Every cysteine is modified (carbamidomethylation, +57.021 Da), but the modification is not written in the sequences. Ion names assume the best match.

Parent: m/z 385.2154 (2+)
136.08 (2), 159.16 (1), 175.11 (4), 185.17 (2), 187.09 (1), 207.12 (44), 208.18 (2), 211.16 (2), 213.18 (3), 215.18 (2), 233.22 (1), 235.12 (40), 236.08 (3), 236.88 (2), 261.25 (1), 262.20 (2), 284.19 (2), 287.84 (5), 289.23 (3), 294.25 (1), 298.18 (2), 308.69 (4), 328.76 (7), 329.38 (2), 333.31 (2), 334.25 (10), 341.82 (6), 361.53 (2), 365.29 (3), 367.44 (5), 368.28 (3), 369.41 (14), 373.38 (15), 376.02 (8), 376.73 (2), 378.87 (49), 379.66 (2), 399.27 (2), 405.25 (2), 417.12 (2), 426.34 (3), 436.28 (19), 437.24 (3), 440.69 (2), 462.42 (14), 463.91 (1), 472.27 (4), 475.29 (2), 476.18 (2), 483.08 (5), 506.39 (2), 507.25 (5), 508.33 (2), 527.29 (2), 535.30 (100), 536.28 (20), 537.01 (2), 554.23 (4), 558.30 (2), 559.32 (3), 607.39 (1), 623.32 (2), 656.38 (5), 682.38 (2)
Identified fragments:
365.29 y3 +AFK
436.28 y4 +A
535.30 y5 +V
235.12 b2 +SF
334.25 b3 +V
476.18 b5 +AA
207.12 a2
376.02 precursor-H2O 2+
437.24 y4 13C
536.28 y5 13C
Candidates, best first:
#1 SFVAAFK	99%
Mods: none | Error: -1.0 ppm | Bonds covered: 4 of 6 | Measured neutral mass: 768.416 Da

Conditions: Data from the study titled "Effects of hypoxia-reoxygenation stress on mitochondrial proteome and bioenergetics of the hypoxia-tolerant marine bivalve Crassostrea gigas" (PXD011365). The sample originates from Magallana gigas. Recorded for this sample: material: gill mitochondria; extract: phosphoprotein-enriched mitochondrial proteins. The proteins were cleaved with trypsin. Low-resolution MS/MS; allow 0.5 m/z on fragment masses.